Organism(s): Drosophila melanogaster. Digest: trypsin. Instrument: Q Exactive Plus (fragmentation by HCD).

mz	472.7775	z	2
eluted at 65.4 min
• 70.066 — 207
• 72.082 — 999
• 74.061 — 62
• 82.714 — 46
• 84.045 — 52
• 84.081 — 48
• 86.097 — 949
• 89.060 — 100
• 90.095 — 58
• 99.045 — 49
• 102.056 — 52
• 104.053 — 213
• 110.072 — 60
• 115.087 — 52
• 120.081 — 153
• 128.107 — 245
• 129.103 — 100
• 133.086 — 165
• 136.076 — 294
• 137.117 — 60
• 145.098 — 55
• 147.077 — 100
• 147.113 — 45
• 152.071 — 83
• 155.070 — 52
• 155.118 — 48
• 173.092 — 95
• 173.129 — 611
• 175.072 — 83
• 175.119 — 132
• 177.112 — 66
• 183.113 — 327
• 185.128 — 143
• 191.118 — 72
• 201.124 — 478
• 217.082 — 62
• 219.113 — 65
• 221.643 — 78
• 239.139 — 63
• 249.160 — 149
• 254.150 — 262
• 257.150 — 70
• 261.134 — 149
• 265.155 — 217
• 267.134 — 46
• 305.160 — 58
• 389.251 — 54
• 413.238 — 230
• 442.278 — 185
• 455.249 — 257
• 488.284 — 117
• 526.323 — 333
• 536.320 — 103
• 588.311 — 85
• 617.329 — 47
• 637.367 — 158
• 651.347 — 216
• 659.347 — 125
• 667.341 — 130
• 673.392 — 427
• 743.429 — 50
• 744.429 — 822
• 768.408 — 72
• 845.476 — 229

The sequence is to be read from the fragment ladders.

Converting the precursor at m/z 472.7775 (2+) to neutral mass gives 943.540 Da.

Stepping through the y ions from the C-terminus, beginning from water plus a proton (19.018):
y1 185.128: +166.110 = R(+10.01)
y3 413.238: +228.110 = possibly D + L/I, or E + V, or M + P
y4 526.323: +113.085 = L/I
y5 673.392: +147.069 = F
y6 744.429: +71.037 = A
y7 845.476: +101.047 = T
Whole peptide (MH+) minus the last y ion: 99.07 = V

Reading, N- to C-terminus: VTAFL[gap 228.110]R(+10.01) (unresolved stretches are given as masses). Any L could be I.

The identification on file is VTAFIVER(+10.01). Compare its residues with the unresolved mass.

The gap of 228.110 is VE, calculated 228.111.
Calculated mass 943.537 Da; observed 943.540 Da.

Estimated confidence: very strong, 99%
Fragment assignments:
72.082,imm V
86.097,imm L/I
744.429,y6
173.129,a2
201.124,b2
673.392,y5
526.323,y4
183.113,b2-H2O
254.150,b3-H2O
413.238,y3
845.476,y7
120.081,imm F
185.128,y1
173.092,internal-TA
191.118,internal-AF-CO
219.113,internal-AF
74.061,imm T
145.098,internal-TA-CO
84.045,imm E-H2O
102.056,imm E